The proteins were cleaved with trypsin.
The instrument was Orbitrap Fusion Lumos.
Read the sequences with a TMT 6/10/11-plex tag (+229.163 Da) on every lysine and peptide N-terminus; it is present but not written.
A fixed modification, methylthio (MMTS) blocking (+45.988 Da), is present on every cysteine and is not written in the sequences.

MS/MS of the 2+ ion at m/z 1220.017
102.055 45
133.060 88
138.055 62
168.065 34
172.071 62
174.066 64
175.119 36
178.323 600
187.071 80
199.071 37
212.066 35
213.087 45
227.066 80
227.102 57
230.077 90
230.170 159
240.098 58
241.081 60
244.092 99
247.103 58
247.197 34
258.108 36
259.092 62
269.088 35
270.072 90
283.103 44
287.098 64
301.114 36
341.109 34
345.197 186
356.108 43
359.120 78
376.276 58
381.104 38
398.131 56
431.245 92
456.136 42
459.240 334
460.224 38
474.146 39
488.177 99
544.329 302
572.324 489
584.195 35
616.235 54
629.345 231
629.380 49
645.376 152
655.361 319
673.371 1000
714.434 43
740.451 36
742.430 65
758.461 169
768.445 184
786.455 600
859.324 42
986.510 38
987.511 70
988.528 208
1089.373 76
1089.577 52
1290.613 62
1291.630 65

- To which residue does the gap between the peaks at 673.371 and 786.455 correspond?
  For a gap of 113.084, the match is leucine or isoleucine (L/I), with residue mass 113.084.

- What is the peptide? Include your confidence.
  DNLTLW[Oxidation]TSDQQDDDGGEGNN [90%]

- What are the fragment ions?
  133.060: y1; 247.103: y2; 345.197: b1; 459.240: b2; 572.324: b3; 673.371: b4; 786.455: b5; 988.528: b6; 1089.577: b7; 1291.630: b9; 230.077: y2-NH3; 287.098: y3-NH3; 655.361: b4-H2O; 768.445: b5-H2O; 431.245: a2; 544.329: a3; 645.376: a4; 758.461: a5; 172.071: internal GN; 187.071: internal GE; 244.092: internal DQ; 283.103: internal EGN-H2O; 301.114: internal EGN; 359.120: internal QDD; 474.146: internal QDDD; 102.055: imm(E); 230.170: tag ion

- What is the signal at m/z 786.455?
  The ion b5 gives the peak at m/z 786.455; it corresponds to the first 5 residues (DNLTL), charge 1+.

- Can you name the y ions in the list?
  y1 and y2.